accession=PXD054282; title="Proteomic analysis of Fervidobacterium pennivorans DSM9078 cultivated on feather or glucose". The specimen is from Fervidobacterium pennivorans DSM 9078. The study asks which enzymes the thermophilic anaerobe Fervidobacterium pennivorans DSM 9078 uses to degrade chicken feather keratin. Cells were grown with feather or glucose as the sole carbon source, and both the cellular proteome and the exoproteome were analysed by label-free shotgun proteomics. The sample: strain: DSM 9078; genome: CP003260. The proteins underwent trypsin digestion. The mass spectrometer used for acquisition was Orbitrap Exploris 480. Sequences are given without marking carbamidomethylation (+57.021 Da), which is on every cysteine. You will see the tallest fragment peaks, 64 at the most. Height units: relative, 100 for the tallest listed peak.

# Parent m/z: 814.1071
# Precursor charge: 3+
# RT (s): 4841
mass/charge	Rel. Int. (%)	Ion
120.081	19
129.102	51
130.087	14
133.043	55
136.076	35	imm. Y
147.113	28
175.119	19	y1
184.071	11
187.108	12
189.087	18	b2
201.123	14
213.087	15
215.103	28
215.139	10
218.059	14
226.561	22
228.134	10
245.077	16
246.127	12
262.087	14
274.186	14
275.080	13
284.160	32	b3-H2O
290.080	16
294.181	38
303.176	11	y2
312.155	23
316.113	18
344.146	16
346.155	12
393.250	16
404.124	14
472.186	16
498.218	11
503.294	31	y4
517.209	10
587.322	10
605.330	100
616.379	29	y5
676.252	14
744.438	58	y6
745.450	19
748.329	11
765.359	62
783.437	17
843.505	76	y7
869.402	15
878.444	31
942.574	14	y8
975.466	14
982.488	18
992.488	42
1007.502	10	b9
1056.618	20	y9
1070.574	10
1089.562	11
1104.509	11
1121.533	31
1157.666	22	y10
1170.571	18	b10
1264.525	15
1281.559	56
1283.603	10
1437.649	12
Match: TSIPSTKYEYITNVVQLSIQR [0.99]
Mods: none; Calculated monoisotopic mass: 2439.3009 Da; Explained intensity: 27%; Bond coverage: 12 of 20; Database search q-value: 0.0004; Organism: Fervidobacterium pennivorans; Measured neutral mass: 2439.299 Da; Order taken from the database: T1-S2, I3-E9, S18-I19
Another precursor seems to contribute: VDEATCIGCGVCENLCPDVFK, charge 3, m/z 815.02; its peaks: y1 147.113, b2 215.103, y2 294.181, b3 344.146, y3 393.250, y5 605.330, y6 765.359, y7 878.444, y8 992.488, y9 1121.533, y10 1281.559, y12 1437.649